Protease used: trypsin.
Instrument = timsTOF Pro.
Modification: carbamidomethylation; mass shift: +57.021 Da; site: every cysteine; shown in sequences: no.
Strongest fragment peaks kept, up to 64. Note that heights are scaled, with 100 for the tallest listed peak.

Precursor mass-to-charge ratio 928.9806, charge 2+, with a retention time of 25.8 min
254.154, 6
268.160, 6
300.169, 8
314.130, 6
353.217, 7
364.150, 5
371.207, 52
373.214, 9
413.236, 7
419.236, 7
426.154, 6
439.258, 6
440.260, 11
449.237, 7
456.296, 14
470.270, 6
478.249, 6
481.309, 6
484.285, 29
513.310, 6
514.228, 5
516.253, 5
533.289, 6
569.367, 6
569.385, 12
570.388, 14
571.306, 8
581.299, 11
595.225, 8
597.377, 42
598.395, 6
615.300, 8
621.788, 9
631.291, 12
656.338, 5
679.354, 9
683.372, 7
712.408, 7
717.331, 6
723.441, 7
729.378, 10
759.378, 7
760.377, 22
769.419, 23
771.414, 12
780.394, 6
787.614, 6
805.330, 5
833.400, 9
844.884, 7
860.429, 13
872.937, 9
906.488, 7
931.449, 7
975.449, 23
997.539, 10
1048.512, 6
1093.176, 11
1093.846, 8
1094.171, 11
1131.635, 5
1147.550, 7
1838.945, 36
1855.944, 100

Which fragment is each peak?
  419.236 y3 +MIR
  533.289 y4 +N
  759.378 y6 +PE
  860.429 y7 +T
  975.449 y8 +D
  300.169 b2 +LW
  371.207 b3 +A
  484.285 b4 +L
  597.377 b5 +L
  712.408 b6 +D
  769.419 b7 +G
  997.539 b9 +ID
  516.253 y4-NH3
  621.788 y11-H2O²⁺
  456.296 a4
  413.236 int ALLD

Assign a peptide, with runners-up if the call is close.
{"LWALLDGIDTPENMIR": "99%"}

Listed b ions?
b2, b3, b4, b5, b6, b7 and b9.

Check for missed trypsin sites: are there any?
No missed sites.

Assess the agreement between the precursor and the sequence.
theoretical_mz=928.9824; error=-1.9 ppm.

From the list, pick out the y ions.
y3, y4, y6, y7 and y8.